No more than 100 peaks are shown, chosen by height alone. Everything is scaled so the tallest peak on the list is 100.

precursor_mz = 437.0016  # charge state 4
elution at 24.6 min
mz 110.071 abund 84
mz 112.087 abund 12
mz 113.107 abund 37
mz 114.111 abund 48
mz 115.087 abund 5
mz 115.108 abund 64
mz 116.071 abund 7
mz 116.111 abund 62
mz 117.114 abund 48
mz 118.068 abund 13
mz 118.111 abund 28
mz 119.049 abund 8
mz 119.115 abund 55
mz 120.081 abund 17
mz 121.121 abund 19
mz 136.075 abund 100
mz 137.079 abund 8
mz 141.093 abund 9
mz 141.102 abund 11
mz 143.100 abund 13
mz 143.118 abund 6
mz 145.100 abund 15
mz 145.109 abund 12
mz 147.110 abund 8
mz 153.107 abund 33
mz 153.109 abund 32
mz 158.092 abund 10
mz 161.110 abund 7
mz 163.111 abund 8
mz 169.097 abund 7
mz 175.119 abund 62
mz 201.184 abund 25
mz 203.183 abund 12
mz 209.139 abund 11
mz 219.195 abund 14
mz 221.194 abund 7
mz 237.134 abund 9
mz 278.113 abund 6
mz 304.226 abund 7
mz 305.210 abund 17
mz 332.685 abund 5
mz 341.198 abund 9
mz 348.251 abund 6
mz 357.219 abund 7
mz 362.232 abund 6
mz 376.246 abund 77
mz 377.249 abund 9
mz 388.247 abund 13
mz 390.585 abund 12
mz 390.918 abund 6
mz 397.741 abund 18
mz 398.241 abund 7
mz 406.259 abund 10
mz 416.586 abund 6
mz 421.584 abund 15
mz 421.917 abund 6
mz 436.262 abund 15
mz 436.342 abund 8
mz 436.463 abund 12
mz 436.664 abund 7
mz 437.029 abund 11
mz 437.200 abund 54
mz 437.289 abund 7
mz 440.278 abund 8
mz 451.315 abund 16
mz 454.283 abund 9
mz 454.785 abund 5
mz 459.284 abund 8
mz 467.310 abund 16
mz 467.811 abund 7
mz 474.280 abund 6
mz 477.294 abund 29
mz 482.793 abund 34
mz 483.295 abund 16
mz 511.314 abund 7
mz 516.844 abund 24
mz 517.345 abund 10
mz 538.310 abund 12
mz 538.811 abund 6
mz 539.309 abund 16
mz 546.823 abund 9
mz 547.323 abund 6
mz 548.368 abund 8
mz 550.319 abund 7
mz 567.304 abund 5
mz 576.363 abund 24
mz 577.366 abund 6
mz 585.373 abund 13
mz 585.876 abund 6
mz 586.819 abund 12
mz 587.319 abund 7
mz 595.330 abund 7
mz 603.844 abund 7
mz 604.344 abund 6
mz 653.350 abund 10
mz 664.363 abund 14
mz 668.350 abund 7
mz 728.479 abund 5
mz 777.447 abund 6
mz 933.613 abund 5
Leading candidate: [+304.2054]-AYNQGLINHVRR
ID confidence: firm
Lower-ranked matches: none found
Mods: an iTRAQ 8-plex tag on the N-terminus | Molecular formula: C69[13C]7H125N26[15N]O20 | Theoretical neutral mass: 1743.9799 Da | Share of listed intensity explained: 59% | Bonds covered: 8 of 11 | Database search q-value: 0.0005 | Measured neutral mass: 1743.977 Da | Residues whose order the peaks leave open: N8-R11
Labelled peaks: y1 +R (175.119), y5++ (341.198), y6++ +I (397.741), y7++ +L (454.283), y8++ +G (482.793), y9++ +Q (546.823), y10++ +N (603.844), b1 +[+304.2054]-A (376.246), b2 +Y (539.309), b3 +N (653.350), y1-NH3 (158.092), y4-NH3 (550.319), y5-NH3 (664.363), y5-NH3++ (332.685), y6-NH3 (777.447), y8-NH3++ (474.280), y9-NH3++ (538.310), y10-NH3++ (595.330), a1 (348.251), a2 (511.314), internal HV-CO (209.139), internal HV (237.134), internal YN (278.113), internal GLIN (398.241), imm. H (110.071), imm. R-NH3 (112.087), imm. Y (136.075), cleaved tag (305.210), reporter (113.107), reporter (114.111), reporter (115.108), reporter (116.111), reporter (117.114), reporter (118.111), reporter (119.115), reporter (121.121), imm. Y iso1 (137.079), b1 iso1 (377.249), y7++ iso1 (454.785), y8++ iso1 (483.295), y9-NH3++ iso1 (538.811), y9++ iso1 (547.323), y10++ iso1 (604.344)

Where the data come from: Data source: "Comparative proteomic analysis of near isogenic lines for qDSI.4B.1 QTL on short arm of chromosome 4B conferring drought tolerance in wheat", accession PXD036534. Sample organism: Triticum aestivum. Experimental condition: strain: near-isogenic line pair qDSI.4B.1-8; material: flag leaf; time: 7 days after anthesis; fraction: 8. Digestion was done with trypsin. Tandem mass spectra were obtained on Q Exactive HF.